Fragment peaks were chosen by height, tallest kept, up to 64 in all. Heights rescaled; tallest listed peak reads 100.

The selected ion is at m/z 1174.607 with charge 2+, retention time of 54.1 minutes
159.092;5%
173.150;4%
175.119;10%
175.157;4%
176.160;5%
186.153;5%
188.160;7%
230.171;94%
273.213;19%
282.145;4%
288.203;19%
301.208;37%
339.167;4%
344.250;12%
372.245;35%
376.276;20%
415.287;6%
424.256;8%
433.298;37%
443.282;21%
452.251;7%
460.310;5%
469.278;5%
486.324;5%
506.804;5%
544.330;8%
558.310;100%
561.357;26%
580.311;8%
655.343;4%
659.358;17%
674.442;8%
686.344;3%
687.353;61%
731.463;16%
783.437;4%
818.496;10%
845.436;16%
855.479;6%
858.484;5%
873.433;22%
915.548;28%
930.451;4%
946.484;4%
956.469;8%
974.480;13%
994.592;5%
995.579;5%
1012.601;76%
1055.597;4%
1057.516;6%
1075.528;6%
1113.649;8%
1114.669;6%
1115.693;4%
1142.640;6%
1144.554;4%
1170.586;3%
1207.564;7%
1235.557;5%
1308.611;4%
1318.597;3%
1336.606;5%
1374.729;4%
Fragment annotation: y1 (376.276) | y2 (433.298) | y3 (561.357) | y4 (674.442) | y5 (731.463) | y6 (818.496) | y7 (915.548) | y8 (1012.601) | y9 (1113.649) | y11 (1374.729) | b1 (301.208) | b2 (372.245) | b3 (443.282) | b4 (558.310) | b5 (687.353) | b6 (873.433) | b7 (974.480) | b8 (1075.528) | b9 (1235.557) | b10 (1336.606) | y3-NH3 (544.330) | y8-H2O (994.592) | y8-NH3 (995.579) | b7-H2O (956.469) | b8-H2O (1057.516) | b10-H2O (1318.597) | a1 (273.213) | a2 (344.250) | a3 (415.287) | a5 (659.358) | a6 (845.436) | a7 (946.484) | a9 (1207.564) | a10 (1308.611) | internal-PPS (282.145) | internal-PPSG (339.167) | internal-PPSGL (452.251) | internal-PPSGLQ (580.311) | imm(W) (159.092) | intact tag (230.171)
Hits:
1. [+229.1629]-AAADEWTTC[+57.0215]TPPSGLQGK[+229.1629]: 0.99
Formula: C96[13C]8H164N24[15N]2O33S
Matched intensity: 85%
Cleavages seen: 17 of 17
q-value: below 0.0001
Order not fixed by the main ion series: none

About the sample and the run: The analysed material came from Mus musculus. The sample: material: skeletal muscle. Enzyme used for proteolysis: trypsin. Instrument of acquisition: Q Exactive HF.